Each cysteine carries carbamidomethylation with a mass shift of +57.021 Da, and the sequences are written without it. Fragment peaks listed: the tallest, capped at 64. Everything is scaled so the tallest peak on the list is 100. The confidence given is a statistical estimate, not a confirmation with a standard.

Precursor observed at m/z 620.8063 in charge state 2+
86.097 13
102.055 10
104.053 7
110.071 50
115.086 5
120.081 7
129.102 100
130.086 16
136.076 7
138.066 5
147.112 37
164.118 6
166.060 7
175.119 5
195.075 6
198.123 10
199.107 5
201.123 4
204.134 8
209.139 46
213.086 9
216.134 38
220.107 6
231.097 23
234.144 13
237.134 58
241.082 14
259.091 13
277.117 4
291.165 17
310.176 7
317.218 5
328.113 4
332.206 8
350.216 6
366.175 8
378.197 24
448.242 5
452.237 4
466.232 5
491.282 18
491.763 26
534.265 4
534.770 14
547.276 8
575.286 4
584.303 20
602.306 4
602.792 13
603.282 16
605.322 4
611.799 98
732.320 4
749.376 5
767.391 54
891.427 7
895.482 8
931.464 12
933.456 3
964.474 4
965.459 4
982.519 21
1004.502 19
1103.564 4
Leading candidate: EESKFELSGSK
Confidence: very high, 99%
Mods: none
Chemical formula: C53H85N13O21
Monoisotopic mass: 1239.5983 Da
Mass error: -0.2 ppm
Explained intensity: 58%
Taxon: Homo sapiens
Fragment annotation:
| m/z | ion |
|---|---|
| 129.102 | y1-H2O |
| 611.799 | precursor-H2O++ |
| 767.391 | y7 |
| 216.134 | y2-H2O |
| 147.112 | y1 |
| 491.763 | y9++ |
| 378.197 | y4 |
| 231.097 | a2 |
| 982.519 | y9 |
| 491.282 | y5 |
| 291.165 | y3 |
| 130.086 | y1-NH3 |
| 241.082 | b2-H2O |
| 234.144 | y2 |
| 259.091 | b2 |
| 86.097 | immonium L/I |
| 102.055 | a1 |
| 895.482 | y8 |
| 547.276 | y10-H2O++ |
| 120.081 | immonium F |
| 749.376 | y7-H2O |
| 448.242 | y8++ |
| 328.113 | b3-H2O |
| 201.123 | int. LS |
| 732.320 | b6-H2O |
| 277.117 | int. FE |
Probably co-isolated: HVILDESHYK (2+, m/z 620.82): b2 237.134, y2 310.176, b3 350.216, y4 534.265, b8 931.464, y8 1004.502, y9 1103.564

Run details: Organism: Homo sapiens. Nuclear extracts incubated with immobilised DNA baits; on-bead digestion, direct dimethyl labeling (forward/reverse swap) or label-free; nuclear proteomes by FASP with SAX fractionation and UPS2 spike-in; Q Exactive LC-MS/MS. Sample conditions: strain: K562; treatment: none (nuclear proteome); extract: nuclear extract, FASP digest; method: label-free, SAX fractionation; fraction: SAX pH 8. Peptides were produced with trypsin as the protease. Dissociation method: HCD.